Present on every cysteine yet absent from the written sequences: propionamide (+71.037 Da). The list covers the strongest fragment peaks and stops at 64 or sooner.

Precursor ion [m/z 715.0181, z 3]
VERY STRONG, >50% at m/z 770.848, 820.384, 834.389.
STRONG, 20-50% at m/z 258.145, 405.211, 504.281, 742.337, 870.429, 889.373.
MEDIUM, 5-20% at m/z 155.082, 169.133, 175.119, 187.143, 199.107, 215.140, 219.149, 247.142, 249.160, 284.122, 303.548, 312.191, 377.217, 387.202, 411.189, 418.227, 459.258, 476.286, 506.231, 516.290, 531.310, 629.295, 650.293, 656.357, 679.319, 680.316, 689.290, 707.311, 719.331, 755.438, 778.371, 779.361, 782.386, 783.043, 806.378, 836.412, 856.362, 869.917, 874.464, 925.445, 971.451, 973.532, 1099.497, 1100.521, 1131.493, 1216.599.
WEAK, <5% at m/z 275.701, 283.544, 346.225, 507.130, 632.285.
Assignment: SGLFVVGPESAGAHPGPACYR (prob. 0.99)
Mods: only the fixed ones
Formula: C95H143N27O28S
Precursor mass error: +0.4 ppm
Intensity explained: 59%
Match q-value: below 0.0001
Protein match: 5-oxoprolinase (OPLAH, Q75WB5)
Residues: 364-384
Protein's organism: Bos taurus
Neutral mass: 2142.032 Da
Assigned peaks: 155.082 is internal GP; 175.119 is y1; 219.149 is internal FV-CO; 247.142 is internal FV; 258.145 is b3; 284.122 is internal GPE; 377.217 is a4; 387.202 is b4-H2O; 405.211 is b4; 476.286 is a5; 504.281 is b5; 629.295 is y12++; 680.316 is y5; 742.337 is y14++; 770.848 is y15++; 820.384 is y16++; 834.389 is y7; 869.917 is y17++; 971.451 is y8; 1099.497 is y10

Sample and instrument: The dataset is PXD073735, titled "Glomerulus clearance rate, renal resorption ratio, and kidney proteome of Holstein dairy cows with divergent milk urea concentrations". The sample comes from Bos taurus. Experimental condition: strain: German Holstein; material: kidney cortex and medulla; medium: total mixed ration, 15% crude protein. Enzymatic digestion was performed using trypsin. The mass spectrometer was Q Exactive HF.